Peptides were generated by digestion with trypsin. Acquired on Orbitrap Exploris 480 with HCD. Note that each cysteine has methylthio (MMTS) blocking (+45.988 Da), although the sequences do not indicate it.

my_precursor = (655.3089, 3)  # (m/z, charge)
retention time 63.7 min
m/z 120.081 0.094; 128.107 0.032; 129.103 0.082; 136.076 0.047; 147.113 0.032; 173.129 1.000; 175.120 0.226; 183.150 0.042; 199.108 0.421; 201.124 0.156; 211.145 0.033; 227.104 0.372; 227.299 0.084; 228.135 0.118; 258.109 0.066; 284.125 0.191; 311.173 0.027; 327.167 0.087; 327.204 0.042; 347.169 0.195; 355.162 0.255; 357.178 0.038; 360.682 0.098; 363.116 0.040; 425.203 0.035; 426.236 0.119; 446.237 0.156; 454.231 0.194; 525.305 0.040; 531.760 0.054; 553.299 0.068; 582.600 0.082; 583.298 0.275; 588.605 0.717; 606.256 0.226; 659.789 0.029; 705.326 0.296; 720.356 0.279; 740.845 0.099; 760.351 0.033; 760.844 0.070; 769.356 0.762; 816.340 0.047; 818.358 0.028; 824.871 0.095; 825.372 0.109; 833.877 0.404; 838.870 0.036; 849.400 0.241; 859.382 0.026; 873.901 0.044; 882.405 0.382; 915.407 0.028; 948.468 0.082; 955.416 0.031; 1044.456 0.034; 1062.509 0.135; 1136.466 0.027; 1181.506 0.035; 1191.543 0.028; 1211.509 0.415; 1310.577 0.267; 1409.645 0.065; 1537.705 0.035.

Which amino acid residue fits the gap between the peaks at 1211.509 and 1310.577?
The distance between the peaks is 99.068, which fits the residue mass of valine (V), 99.068.

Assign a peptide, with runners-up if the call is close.
SIPEGAVVCNVEHHVGDR
Confidence: almost certain, 99%

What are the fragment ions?
| m/z | ion |
|---|---|
| 173.129 | a2 |
| 175.120 | y1 |
| 183.150 | int(IP-CO) |
| 199.108 | int(PE-CO) |
| 201.124 | b2 |
| 211.145 | int(IP) |
| 227.104 | int(PE) |
| 228.135 | int(GAV) |
| 258.109 | int(EGA) |
| 284.125 | int(PEG) |
| 327.204 | int(GAVV) |
| 347.169 | y3 |
| 355.162 | int(PEGA) |
| 357.178 | int(EGAV) |
| 360.682 | y6(2+) |
| 363.116 | int(VCN) |
| 425.203 | y7(2+) |
| 446.237 | y4 |
| 454.231 | int(PEGAV) |
| 531.760 | y9(2+) |
| 553.299 | int(PEGAVV) |
| 583.298 | y5 |
| 588.605 | y16(3+) |
| 606.256 | y10(2+) |
| 705.326 | y12(2+) |
| 720.356 | y6 |
| 740.845 | y13(2+) |
| 760.351 | y14-H2O(2+) |
| 760.844 | y14-NH3(2+) |
| 769.356 | y14(2+) |
| 824.871 | y15-H2O(2+) |
| 825.372 | y15-NH3(2+) |
| 833.877 | y15(2+) |
| 849.400 | y7 |
| 882.405 | y16(2+) |
| 948.468 | y8 |
| 1062.509 | y9 |
| 1211.509 | y10 |
| 1310.577 | y11 |
| 1409.645 | y12 |
| 1537.705 | y14 |